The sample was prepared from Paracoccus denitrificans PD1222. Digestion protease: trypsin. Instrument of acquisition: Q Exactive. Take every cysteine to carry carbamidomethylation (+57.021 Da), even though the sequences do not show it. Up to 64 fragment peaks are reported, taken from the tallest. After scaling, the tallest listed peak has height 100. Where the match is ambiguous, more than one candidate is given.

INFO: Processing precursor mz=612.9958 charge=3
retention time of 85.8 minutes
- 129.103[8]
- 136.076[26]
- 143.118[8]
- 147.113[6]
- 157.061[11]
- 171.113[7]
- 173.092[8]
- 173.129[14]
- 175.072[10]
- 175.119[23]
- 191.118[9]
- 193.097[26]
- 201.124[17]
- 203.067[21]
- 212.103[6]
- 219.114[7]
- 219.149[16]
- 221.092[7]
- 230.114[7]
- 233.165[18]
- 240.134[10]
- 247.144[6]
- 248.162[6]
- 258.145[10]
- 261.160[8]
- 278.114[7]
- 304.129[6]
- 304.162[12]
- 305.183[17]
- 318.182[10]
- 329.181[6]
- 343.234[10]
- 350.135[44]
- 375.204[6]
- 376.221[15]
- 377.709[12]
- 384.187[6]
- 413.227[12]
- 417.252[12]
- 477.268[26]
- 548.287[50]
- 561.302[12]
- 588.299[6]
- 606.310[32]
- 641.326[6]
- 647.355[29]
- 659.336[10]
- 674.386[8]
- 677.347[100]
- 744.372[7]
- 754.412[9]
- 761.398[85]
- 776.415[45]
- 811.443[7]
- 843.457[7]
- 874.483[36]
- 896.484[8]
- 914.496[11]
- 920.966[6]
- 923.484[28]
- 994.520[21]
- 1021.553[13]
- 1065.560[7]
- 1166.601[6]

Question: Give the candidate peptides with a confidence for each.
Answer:
1. LSGIATQTAAFVAETAGTK, probability 0.99

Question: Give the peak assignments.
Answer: [(129.103, "y1-H2O"), (147.113, "y1"), (173.129, "a2"), (201.124, "b2"), (212.103, "internal TAG-H2O"), (230.114, "internal TAG"), (240.134, "b3-H2O"), (248.162, "y2"), (258.145, "b3"), (305.183, "y3"), (318.182, "internal AFV"), (329.181, "internal SGIA"), (376.221, "y4"), (477.268, "y5"), (588.299, "y6-H2O"), (606.310, "y6"), (659.336, "y7-H2O"), (677.347, "y7"), (754.412, "b8-H2O"), (776.415, "y8"), (843.457, "b9"), (896.484, "b10-H2O"), (914.496, "b10"), (923.484, "y9"), (994.520, "y10"), (1065.560, "y11"), (1166.601, "y12")]
Probable second peptide in the scan: GYGFIAPDDGGKDVFVHISAVER [z=4] - y1 175.119, b2 221.092, b3 278.114, y2 304.162, y5 561.302, y6 674.386, y7 811.443